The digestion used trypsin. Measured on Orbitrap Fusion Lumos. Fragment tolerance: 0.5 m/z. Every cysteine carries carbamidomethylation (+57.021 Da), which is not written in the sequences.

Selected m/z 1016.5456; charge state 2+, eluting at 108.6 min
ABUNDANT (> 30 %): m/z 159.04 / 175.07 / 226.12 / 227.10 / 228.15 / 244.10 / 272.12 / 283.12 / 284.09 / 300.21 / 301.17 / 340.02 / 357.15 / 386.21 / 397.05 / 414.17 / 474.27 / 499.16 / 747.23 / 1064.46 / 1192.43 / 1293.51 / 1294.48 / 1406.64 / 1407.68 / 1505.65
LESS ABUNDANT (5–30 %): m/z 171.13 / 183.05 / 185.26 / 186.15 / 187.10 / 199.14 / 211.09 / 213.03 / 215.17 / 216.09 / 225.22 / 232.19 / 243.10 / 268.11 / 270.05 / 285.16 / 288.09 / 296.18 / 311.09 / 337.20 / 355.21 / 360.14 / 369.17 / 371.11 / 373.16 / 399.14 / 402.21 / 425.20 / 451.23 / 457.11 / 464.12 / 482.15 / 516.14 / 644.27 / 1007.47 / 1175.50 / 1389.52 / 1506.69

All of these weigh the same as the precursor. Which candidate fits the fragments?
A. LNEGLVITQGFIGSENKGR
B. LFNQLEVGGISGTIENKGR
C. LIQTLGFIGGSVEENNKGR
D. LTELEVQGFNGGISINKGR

A
Series b and y, matched ions: 14 for A, 5 for B, 7 for C and 7 for D.

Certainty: secure
Fragment matches: [(175.07, "y_1"), (232.19, "y_2"), (360.14, "y_3"), (474.27, "y_4"), (747.23, "y_7"), (1064.46, "y_10"), (1192.43, "y_11"), (1293.51, "y_12"), (1406.64, "y_13"), (1505.65, "y_14"), (228.15, "b_2"), (357.15, "b_3"), (414.17, "b_4"), (215.17, "y_2-NH3"), (457.11, "y_4-NH3"), (1175.50, "y_11-NH3"), (211.09, "b_2-NH3"), (340.02, "b_3-NH3"), (397.05, "b_4-NH3"), (499.16, "a_5"), (1294.48, "y_12 isotope"), (1407.68, "y_13 isotope"), (1506.69, "y_14 isotope")]